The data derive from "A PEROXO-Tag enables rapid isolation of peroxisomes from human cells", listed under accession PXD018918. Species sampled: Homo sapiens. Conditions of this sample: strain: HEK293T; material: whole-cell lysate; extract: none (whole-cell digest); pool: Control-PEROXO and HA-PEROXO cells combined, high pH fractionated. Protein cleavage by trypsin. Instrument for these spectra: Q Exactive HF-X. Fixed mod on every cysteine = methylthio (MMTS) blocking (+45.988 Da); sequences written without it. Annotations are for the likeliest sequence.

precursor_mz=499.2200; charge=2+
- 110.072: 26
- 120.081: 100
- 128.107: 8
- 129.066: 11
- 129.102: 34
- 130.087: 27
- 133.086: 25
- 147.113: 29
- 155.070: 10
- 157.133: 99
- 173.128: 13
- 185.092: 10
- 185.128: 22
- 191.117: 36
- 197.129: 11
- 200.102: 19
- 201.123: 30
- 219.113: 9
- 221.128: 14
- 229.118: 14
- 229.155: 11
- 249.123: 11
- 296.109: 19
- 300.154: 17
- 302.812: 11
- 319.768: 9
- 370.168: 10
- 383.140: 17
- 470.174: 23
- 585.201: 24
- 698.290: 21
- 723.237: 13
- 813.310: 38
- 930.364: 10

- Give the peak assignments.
  129.102	y1-H2O
130.087	y1-NH3
147.113	y1
157.133	a2
185.128	b2
201.123	int. LD-CO
229.118	int. LD
296.109	y2
300.154	b3
383.140	y3
470.174	y4
585.201	y5
698.290	y6
813.310	y7

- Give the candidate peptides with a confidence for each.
  ALDLDSSCK
Est. probability: 99%